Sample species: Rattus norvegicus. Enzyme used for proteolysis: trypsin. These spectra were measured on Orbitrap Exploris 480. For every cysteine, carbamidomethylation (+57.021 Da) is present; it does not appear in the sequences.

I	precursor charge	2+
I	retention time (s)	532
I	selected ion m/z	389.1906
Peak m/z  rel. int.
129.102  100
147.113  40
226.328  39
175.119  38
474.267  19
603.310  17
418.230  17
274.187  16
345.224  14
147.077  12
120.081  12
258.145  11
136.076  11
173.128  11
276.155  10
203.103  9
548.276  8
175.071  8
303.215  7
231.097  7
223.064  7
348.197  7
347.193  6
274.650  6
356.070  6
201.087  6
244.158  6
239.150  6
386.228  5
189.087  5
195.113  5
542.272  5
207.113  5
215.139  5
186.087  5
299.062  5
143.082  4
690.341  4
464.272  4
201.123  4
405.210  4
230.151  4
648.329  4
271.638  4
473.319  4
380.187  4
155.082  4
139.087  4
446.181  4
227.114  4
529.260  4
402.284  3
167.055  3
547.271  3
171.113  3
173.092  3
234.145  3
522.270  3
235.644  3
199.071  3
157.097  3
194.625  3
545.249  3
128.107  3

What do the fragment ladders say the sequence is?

Precursor (2+) at m/z 389.1906: neutral mass 776.367 Da.

The y-ion series, read from the C-terminus, with a start of 19.018 (water plus a proton):
y1 175.119: +156.101 = R
y2 274.187: +99.068 = V
y3 345.224: +71.037 = A
y4 474.267: +129.043 = E
y5 603.310: +129.043 = E
y6 690.341: +87.031 = S
Last y ion to whole peptide (MH+): 87.03 = S

This spectrum was matched to SSEEAVR, which has a computed mass of 776.366 Da.

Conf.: secure
Peak annotations: 175.12 (y1), 274.19 (y2), 345.22 (y3), 474.27 (y4), 603.31 (y5), 690.34 (y6), 175.07 (b2), 147.08 (a2), 380.19 (p-H2O++)